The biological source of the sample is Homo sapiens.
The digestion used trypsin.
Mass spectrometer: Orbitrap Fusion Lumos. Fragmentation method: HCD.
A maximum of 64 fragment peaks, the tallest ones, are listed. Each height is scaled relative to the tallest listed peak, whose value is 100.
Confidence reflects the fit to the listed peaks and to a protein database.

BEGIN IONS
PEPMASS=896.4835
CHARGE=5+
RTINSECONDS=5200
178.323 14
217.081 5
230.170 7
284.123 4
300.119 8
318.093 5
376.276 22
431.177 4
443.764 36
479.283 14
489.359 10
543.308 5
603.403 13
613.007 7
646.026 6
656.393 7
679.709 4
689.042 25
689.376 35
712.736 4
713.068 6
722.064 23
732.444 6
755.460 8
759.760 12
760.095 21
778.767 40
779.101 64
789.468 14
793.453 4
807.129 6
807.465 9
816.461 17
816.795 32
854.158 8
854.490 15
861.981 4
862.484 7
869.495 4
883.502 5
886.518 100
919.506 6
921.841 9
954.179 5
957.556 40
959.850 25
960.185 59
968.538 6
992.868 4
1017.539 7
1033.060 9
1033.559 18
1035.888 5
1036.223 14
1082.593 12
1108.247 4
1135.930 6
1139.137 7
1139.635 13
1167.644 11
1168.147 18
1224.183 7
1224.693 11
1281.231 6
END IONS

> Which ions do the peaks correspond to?
y1 376.276, y2 489.359, y3 603.403, y4 732.444, y5 789.468, y6²⁺ 443.764, y7 957.556, y7²⁺ 479.283, b3 543.308, b4 656.393, b5 755.460, b7 1017.539, b10²⁺ 793.453, b11²⁺ 861.981, b12³⁺ 613.007, b13²⁺ 968.538, b13³⁺ 646.026, b14²⁺ 1033.060, b14³⁺ 689.042, b15²⁺ 1082.593, b15³⁺ 722.064, b16²⁺ 1139.137, b16³⁺ 759.760, b17²⁺ 1167.644, b17³⁺ 778.767, b18²⁺ 1224.183, b18³⁺ 816.461, b19³⁺ 854.158, b22³⁺ 959.850, b23³⁺ 992.868, b24³⁺ 1035.888, y6-NH3 869.495, internal TD 217.081, internal PGE 284.123, internal SDD 318.093, internal LSDD 431.177, whole tag 230.170, b14³⁺ isotope 689.376, b16³⁺ isotope 760.095, b17³⁺ isotope 779.101, b18³⁺ isotope 816.795, b19³⁺ isotope 854.490, b11²⁺ isotope 862.484, b22³⁺ isotope 960.185, b14²⁺ isotope 1033.559, b24³⁺ isotope 1036.223, b16²⁺ isotope 1139.635, b17²⁺ isotope 1168.147, b18²⁺ isotope 1224.693

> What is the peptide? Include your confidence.
(+229.16)-GQQLVMMPNK(+229.16)HNVEVLGILSDDVETDTVAPGENLK(+229.16)
Estimated confidence: 99%

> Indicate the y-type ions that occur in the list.
y1, y2, y3, y4, y5, y6 and y7.

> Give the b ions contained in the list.
b3, b4, b5, b7, b10, b11, b12, b13, b14, b15, b16, b17, b18, b19, b22, b23 and b24.